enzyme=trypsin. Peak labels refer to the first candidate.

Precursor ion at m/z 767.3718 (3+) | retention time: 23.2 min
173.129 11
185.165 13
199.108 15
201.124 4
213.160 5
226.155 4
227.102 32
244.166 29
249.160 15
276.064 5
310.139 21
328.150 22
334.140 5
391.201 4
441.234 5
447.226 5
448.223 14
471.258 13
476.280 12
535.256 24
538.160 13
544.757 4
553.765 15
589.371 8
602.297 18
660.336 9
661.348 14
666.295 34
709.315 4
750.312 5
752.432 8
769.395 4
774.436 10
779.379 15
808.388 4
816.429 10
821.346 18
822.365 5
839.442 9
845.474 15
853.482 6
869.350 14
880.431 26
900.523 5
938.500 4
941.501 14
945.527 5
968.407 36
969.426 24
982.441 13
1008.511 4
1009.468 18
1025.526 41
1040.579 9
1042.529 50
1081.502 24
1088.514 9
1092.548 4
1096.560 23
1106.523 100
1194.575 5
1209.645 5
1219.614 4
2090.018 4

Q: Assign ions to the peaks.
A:
  185.165 a2
  199.108 int PE-CO
  213.160 b2
  226.155 y2-H2O
  227.102 int PE
  244.166 y2
  276.064 int C[+57.0215]D
  310.139 int PET-H2O
  328.150 int PET
  334.140 int FDA
  391.201 y3
  441.234 int LPET
  447.226 int DAFL
  448.223 y4
  471.258 y5-CH4SO
  535.256 y5
  538.160 int C[+57.0215]DFD
  544.757 y10-H2O 2+
  553.765 y10 2+
  602.297 y6-CH4SO
  666.295 y6
  750.312 b6
  779.379 y7
  816.429 y8-CH4SO
  821.346 b7
  880.431 y8
  1009.468 y9
  1042.529 y10-CH4SO
  1081.502 b9
  1088.514 y10-H2O
  1106.523 y10
  1219.614 y11

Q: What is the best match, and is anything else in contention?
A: VLC[+57.0215]DFDAFLLPETLMSGM[+15.9949]PK
How sure: 99%
Apparently also in the isolation window: SLNAGFFGGIQLAGDTYISTLR, 3+, precursor 767.74. Ions: b2 201.124, y4 476.280, y5 589.371, y6 752.432, y7 853.482, y9 1025.526, b11 1092.548, y10 1096.560, y11 1209.645